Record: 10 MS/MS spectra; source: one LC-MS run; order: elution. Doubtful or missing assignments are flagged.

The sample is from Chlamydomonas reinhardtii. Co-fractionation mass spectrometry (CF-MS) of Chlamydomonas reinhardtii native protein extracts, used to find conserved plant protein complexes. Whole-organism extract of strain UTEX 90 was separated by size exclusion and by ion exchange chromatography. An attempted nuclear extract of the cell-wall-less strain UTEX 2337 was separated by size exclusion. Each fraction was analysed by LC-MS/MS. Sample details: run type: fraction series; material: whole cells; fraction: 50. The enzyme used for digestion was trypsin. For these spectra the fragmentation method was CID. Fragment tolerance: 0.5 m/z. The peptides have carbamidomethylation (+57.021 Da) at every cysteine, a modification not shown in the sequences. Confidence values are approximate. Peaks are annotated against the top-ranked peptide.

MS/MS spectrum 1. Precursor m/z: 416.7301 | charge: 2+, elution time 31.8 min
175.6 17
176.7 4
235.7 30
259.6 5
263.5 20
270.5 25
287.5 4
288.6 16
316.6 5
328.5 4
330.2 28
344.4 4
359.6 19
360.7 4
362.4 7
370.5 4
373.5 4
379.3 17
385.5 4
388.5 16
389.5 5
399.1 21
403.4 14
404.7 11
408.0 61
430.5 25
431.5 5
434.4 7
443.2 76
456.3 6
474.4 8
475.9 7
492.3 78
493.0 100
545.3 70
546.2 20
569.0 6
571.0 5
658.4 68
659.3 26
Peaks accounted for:
* 288.6 = y2 or b3
* 330.2 = y6^2
* 359.6 = y3
* 360.7 = y3 isotope
* 373.5 = y7^2
* 403.4 = b4
* 408.0 = p-H2O^2
* 430.5 = y4
* 431.5 = y4 isotope
* 456.3 = b5-H2O
* 474.4 = b5
* 545.3 = y5 or b6
* 658.4 = y6 or b7
Candidate: SSLDAAIR (99%)
Monoisotopic mass: 831.4450 Da | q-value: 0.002

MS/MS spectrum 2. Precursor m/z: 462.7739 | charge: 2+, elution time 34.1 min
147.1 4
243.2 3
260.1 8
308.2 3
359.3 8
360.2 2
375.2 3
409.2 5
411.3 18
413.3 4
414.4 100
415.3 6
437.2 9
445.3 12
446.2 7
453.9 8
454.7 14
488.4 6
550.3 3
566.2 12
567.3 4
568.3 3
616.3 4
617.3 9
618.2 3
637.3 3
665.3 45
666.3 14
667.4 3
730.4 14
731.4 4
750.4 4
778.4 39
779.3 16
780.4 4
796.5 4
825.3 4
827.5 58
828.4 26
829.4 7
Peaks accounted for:
* 147.1 = y1
* 243.2 = y2-NH3
* 260.1 = y2
* 308.2 = b3
* 359.3 = y3
* 360.2 = y3 isotope
* 409.2 = a4
* 414.4 = y7^2
* 437.2 = b4
* 453.9 = p-H2O^2
* 454.7 = p-NH3^2
* 488.4 = y4
* 566.2 = b5
* 567.3 = b5 isotope
* 617.3 = y5
* 618.2 = y5 isotope
* 665.3 = b6
* 666.3 = b6 isotope
* 730.4 = y6
* 731.4 = y6 isotope
* 750.4 = a7
* 778.4 = b7
* 779.3 = b7 isotope
* 827.5 = y7
* 828.4 = y7 isotope
Candidate: PPIEEVIK (99%)
Monoisotopic mass: 923.5328 Da | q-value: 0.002

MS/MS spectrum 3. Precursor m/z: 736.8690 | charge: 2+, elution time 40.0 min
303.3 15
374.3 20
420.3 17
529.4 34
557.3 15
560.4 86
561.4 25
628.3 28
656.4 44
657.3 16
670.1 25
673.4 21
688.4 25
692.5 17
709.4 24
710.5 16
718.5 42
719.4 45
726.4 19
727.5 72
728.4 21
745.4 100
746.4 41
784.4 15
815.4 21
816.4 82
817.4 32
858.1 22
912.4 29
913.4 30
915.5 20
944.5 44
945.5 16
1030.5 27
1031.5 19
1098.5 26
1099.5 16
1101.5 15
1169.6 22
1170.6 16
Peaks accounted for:
* 303.3 = y2
* 374.3 = y3
* 557.3 = b6
* 560.4 = y4
* 561.4 = y4 isotope
* 656.4 = b7
* 657.3 = b7 isotope
* 688.4 = y5
* 709.4 = b8-H2O
* 745.4 = y6
* 746.4 = y6 isotope
* 784.4 = b9
* 816.4 = y7
* 817.4 = y7 isotope
* 912.4 = b10
* 915.5 = y8
* 1030.5 = y9
* 1031.5 = y9 isotope
* 1098.5 = b11
* 1099.5 = b11 isotope
* 1101.5 = y10
* 1169.6 = b12
* 1170.6 = b12 isotope
Candidate: AEVAADVAGQWAQR via the M+1 peak (99%)
Monoisotopic mass: 1470.7215 Da | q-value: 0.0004

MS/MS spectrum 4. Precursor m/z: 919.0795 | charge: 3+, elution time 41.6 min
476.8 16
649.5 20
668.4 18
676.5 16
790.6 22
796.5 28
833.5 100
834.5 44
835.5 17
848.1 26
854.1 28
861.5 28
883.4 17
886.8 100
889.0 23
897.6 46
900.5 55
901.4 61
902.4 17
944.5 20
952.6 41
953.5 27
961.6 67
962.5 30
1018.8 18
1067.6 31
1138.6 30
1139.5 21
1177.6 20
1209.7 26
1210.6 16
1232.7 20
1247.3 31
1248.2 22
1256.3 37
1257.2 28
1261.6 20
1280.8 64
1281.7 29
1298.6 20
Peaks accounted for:
* 790.6 = b15^2
* 833.5 = y7
* 834.5 = y7 isotope
* 848.1 = b16^2
* 861.5 = y15^2
* 897.6 = b17^2
* 900.5 = b9-H2O
* 901.4 = b9-NH3
* 902.4 = b9-NH3 isotope
* 944.5 = y8-NH3
* 952.6 = b18-H2O^2
* 961.6 = y8 or b18^2
* 1067.6 = b20^2
* 1232.7 = y11
* 1256.3 = y23^2 or b23^2
* 1261.6 = b12
Candidate: DKNAAGMETDEVNM[Oxidation]GDVQPDYTIPK via the M+1 peak (80%); alternatively DKNAAGM[Oxidation]ETDEVNMGDVQPDYTIPK via the M+1 peak (10%)
The doubt is over which residue is modified.

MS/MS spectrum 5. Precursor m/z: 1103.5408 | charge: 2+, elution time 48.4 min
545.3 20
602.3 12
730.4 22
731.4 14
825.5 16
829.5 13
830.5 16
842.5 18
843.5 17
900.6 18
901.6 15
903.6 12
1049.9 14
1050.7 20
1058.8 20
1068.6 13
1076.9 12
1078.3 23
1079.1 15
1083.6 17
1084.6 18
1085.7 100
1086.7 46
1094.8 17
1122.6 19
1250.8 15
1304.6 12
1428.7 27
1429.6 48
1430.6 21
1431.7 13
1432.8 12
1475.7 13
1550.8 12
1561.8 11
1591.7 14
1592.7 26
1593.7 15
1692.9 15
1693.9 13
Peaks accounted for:
* 545.3 = a6
* 602.3 = y6
* 730.4 = y7
* 829.5 = y8
* 842.5 = b9-H2O
* 900.6 = y9
* 1304.6 = b13
Candidate: SGDEALAESCGQVAVQASGVLR via the M+2 peak (90%)
Monoisotopic mass: 2203.0539 Da | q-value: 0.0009

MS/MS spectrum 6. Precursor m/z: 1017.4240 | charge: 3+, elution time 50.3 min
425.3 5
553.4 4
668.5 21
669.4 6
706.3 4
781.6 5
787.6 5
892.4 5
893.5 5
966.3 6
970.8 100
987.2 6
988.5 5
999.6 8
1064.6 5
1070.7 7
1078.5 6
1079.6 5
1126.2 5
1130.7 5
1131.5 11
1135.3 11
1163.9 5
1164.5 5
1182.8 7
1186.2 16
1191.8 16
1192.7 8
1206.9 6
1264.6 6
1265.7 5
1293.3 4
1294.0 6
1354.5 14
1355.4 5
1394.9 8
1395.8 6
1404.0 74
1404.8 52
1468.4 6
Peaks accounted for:
* 553.4 = y5-H2O
* 668.5 = y6
* 669.4 = y6 isotope
* 706.3 = b7
* 781.6 = y7
* 892.4 = b9
* 1078.5 = b11
* 1135.3 = b22^2 or y21-H2O^2
* 1191.8 = b23^2
* 1264.6 = b13
* 1354.5 = b26^2
* 1404.0 = b27^2
Candidate: FDGAEGEGEGEGEGEEDSDNEELPDLVKP via the M+1 peak (85%); alternatively none of these (15%)
Monoisotopic mass: 3048.2480 Da | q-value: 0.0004

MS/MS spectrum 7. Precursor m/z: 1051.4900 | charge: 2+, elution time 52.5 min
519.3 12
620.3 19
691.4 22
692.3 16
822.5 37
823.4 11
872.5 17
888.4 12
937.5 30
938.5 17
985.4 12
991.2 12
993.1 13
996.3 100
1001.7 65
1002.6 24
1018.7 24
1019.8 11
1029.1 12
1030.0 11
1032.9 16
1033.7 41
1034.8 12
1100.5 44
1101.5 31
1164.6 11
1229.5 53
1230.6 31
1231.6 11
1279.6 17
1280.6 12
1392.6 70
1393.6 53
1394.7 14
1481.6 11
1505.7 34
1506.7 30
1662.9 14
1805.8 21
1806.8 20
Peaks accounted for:
* 519.3 = y4
* 620.3 = y5
* 691.4 = y6 or b7-H2O
* 822.5 = y7
* 823.4 = y7 isotope
* 872.5 = b8
* 937.5 = y8
* 938.5 = y8 isotope
* 1001.7 = y17^2
* 1100.5 = y9
* 1101.5 = y9 isotope
* 1164.6 = b10
* 1229.5 = y10
* 1230.6 = y10 isotope
* 1279.6 = b11
* 1280.6 = b11 isotope
* 1392.6 = y11
* 1393.6 = y11 isotope
* 1481.6 = b13
* 1505.7 = y12
* 1506.7 = y12 isotope
* 1805.8 = y15
* 1806.8 = y15 isotope
Candidate: VPVGNELYEYDMATGTWR via the M+1 peak (99%)
Monoisotopic mass: 2099.9622 Da | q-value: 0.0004

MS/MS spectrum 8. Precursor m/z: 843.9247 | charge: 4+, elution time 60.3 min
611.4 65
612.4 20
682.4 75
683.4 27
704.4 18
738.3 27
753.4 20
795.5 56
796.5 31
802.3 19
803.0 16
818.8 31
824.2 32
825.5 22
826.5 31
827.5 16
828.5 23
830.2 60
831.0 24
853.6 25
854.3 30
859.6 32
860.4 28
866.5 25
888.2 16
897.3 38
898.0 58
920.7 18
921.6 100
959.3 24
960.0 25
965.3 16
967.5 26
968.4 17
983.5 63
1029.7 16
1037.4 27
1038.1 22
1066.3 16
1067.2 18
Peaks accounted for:
* 611.4 = y5
* 612.4 = y5 isotope
* 682.4 = y6
* 683.4 = y6 isotope
* 795.5 = y7
* 796.5 = y7 isotope
* 854.3 = b7
* 859.6 = b22^3
* 866.5 = y8
* 897.3 = b23^3
* 967.5 = y9
* 968.4 = y9 isotope
Candidate: EHTNPQFNFLKPTHSLFAFFTALADAYSR via the M+2 peak (90%)
Monoisotopic mass: 3369.6571 Da | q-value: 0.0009

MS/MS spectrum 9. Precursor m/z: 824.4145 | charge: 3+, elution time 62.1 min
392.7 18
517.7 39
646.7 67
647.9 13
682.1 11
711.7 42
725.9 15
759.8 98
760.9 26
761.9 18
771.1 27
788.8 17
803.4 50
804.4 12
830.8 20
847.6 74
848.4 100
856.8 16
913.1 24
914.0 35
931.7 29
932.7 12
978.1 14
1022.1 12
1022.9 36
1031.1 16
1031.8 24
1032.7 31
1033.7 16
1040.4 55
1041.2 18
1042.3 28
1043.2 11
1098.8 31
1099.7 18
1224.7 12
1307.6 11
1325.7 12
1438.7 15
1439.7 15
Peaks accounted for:
* 392.7 = b3
* 517.7 = y4
* 646.7 = y5
* 759.8 = y6
* 760.9 = y6 isotope
* 788.8 = b7
* 830.8 = y7
* 847.6 = b15-H2O^2
* 856.8 = b15^2
* 913.1 = b16^2
* 931.7 = y8
* 932.7 = y8 isotope
* 1032.7 = y9
* 1033.7 = y9 isotope
* 1040.4 = y18^2
* 1042.3 = b18^2
* 1098.8 = b19^2
* 1224.7 = b10
Candidate: FLMPLGECEFTLTTALEELQK via the M+1 peak (99%)
Monoisotopic mass: 2469.2171 Da | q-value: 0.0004

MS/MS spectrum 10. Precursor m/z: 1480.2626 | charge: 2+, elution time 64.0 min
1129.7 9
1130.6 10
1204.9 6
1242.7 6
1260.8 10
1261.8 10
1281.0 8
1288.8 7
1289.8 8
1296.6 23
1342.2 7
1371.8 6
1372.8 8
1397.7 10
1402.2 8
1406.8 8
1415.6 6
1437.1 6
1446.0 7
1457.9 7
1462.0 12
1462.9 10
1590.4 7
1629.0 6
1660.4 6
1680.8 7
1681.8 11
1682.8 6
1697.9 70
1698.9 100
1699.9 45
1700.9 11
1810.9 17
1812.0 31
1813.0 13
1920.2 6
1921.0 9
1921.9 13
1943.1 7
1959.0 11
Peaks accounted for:
* 1129.7 = b11-H2O
* 1130.6 = y10 or b11-NH3
* 1242.7 = b12-H2O
* 1260.8 = b12
* 1261.8 = b12 isotope
* 1281.0 = y24^2
* 1372.8 = y13
* 1680.8 = y16-H2O
* 1681.8 = y16-NH3
* 1682.8 = y16-NH3 isotope
* 1698.9 = y16
* 1699.9 = y16 isotope
* 1810.9 = b18-H2O
* 1812.0 = y17
* 1813.0 = y17 isotope
* 1959.0 = y18
Candidate: EGVLAQMLASFLPNDNGACN[Deamidated]GLANLLVR via the M+1 peak (60%); alternatively EGVLAQMLASFLPNDNGACNGLAN[Deamidated]LLVR via the M+1 peak (15%); alternatively EGVLAQMLASFLPNDNGACNGLANLLVR via the M+2 peak (10%)
A deamidated peptide is hard to tell from a heavier isotope of the unmodified one.